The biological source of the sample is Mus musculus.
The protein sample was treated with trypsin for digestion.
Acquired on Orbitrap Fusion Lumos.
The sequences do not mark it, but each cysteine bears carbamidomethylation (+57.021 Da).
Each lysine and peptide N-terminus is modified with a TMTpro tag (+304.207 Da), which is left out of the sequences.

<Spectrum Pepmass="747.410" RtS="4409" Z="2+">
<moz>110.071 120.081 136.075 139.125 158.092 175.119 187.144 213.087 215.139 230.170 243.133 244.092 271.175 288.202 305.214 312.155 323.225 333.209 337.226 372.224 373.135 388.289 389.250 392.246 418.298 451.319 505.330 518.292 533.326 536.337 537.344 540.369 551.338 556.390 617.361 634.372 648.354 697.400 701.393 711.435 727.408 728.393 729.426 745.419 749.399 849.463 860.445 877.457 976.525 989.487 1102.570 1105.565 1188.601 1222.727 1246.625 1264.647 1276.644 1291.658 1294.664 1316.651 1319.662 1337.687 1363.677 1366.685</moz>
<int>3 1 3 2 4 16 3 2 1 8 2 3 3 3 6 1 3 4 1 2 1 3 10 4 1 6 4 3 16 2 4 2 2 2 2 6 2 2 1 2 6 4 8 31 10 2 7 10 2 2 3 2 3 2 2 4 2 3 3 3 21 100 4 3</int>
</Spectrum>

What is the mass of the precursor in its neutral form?
1492.805 Da, found by subtracting 1.00728 from the m/z and multiplying the difference by 2.

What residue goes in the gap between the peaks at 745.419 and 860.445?
gap=115.026; residue=aspartate (D); residue mass=115.027

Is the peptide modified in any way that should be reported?
No modification to report.

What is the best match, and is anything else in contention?
SLEDQVETLR
How sure: 99%

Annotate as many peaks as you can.
175.119 [y1]; 288.202 [y2]; 389.250 [y3]; 518.292 [y4]; 617.361 [y5]; 745.419 [y6]; 860.445 [y7]; 989.487 [y8]; 1102.570 [y9]; 392.246 [b1]; 505.330 [b2]; 634.372 [b3]; 749.399 [b4]; 877.457 [b5]; 976.525 [b6]; 1105.565 [b7]; 158.092 [y1-NH3]; 271.175 [y2-NH3]; 372.224 [y3-NH3]; 727.408 [y6-H2O]; 728.393 [y6-NH3]; 1188.601 [b8-H2O]; 849.463 [a5]; 373.135 [EDQ internal]; 305.214 [tag ion]